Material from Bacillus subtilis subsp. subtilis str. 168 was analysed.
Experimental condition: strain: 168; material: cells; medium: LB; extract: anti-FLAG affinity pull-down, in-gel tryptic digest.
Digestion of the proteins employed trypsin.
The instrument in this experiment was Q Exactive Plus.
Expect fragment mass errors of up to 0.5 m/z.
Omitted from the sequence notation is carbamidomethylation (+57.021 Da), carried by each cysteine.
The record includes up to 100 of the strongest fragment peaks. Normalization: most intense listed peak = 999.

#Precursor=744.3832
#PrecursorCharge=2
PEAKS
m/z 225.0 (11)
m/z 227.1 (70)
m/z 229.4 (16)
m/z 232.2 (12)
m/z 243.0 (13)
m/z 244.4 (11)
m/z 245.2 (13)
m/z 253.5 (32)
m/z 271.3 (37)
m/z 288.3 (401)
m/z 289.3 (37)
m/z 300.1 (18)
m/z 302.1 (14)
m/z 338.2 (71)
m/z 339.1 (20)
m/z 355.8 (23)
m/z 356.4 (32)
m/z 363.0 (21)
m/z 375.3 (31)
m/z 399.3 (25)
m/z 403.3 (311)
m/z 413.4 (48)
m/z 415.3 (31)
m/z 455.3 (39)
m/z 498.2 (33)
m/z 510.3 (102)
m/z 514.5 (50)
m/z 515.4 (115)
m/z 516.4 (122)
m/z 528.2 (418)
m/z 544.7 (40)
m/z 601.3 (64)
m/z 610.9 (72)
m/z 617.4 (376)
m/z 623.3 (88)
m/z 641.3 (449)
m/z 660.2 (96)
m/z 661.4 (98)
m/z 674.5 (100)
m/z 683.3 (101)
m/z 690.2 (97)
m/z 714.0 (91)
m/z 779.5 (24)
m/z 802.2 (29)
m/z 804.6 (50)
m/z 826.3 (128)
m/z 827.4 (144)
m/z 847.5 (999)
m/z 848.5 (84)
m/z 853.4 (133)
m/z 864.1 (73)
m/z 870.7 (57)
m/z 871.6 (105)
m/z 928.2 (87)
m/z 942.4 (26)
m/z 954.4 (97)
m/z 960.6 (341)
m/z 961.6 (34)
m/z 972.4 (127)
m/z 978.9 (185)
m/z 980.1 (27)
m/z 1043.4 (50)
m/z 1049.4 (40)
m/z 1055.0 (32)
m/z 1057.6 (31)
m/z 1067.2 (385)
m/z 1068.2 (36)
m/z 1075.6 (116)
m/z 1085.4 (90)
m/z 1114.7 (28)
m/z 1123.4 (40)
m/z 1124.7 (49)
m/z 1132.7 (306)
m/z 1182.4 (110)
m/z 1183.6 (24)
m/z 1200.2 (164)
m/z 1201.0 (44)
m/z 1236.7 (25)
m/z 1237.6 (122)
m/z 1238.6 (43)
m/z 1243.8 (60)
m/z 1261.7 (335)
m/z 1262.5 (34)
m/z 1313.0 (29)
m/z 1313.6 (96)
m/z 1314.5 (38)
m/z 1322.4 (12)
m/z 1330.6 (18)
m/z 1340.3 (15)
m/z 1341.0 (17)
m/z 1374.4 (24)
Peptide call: [Delta:H(2)C(2)]-ISEGDLTETIDIR (probable)
Calculated mass: 1486.7515 Da
Share of listed intensity explained: 59%
Bond coverage: 10 of 12
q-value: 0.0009
Protein match: Methyl-accepting chemotaxis protein McpA (mcpA, P39214)
Residues: 319-331
Measured neutral mass: 1486.752 Da
Order taken from the database: I1-S2, T7-E8
Assigned peaks: y(2)+ 288.3; y(3)+ 403.3; y(4)+ 516.4; y(5)+ 617.4; y(7)+ 847.5; y(8)+ 960.6; y(9)+ 1075.6; y(10)+ 1132.7; y(11)+ 1261.7; b(2)+ 227.1; b(5)+ 528.2; b(6)+ 641.3; b(8)+ 871.6; b(9)+ 972.4; b(12)+ 1313.6; y(2)-NH3+ 271.3; y(12)-H2O+ 1330.6; b(3)-H2O+ 338.2; b(5)-H2O+ 510.3; b(6)-H2O+ 623.3; b(8)-H2O+ 853.4; b(9)-H2O+ 954.4; y(7)+ M+1 848.5; y(8)+ M+1 961.6; y(11)+ M+1 1262.5; b(12)+ M+1 1314.5